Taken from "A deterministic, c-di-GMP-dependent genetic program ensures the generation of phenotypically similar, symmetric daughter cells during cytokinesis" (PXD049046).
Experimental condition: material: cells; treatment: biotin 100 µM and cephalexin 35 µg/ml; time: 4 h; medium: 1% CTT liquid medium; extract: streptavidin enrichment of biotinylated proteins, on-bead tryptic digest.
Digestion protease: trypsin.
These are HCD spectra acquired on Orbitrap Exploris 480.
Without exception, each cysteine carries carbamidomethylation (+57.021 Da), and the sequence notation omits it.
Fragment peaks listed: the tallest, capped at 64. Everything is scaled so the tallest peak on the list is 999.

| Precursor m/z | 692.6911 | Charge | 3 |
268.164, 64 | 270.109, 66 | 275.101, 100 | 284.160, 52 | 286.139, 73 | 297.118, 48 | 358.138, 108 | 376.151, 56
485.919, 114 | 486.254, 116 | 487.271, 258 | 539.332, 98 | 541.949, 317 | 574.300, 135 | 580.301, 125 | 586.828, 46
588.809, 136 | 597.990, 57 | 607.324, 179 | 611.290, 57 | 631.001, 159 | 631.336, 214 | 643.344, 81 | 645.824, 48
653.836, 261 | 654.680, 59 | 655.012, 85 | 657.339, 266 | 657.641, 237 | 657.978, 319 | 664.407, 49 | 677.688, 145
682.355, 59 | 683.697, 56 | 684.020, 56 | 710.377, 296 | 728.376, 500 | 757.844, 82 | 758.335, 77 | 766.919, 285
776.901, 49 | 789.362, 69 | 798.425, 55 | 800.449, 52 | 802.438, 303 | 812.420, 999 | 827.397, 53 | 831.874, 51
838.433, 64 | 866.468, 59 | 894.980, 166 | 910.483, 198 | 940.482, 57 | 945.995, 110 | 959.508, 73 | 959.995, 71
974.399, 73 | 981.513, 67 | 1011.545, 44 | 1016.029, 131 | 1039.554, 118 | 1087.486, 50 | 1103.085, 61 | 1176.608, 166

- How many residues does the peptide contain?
  The peptide is 19 residues long.

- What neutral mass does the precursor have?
  It comes to 2075.051 Da, via (m/z − 1.00728) × 3.

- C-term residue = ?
  Arginine, written R.

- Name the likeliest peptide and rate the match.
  {"ASEGQALLFGEPPDRPHVR": "firm, 99%"}

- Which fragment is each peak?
  270.109 b3-H2O
487.271 y8++
580.301 y10++
653.836 y11++
710.377 y12++
766.919 y13++
802.438 y14++
866.468 y15++
894.980 y16++
959.508 y17++

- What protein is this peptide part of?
  ABC transporter ATP-binding protein (HNV28_09785, A0A7Y4IG34), residues 69 to 87.

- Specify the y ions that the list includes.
  y8, y10, y11, y12, y13, y14, y15, y16 and y17.

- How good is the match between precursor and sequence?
  The calculated m/z comes out at 692.6922, for an error of -1.6 ppm.

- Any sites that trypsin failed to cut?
  Missed sites: 0.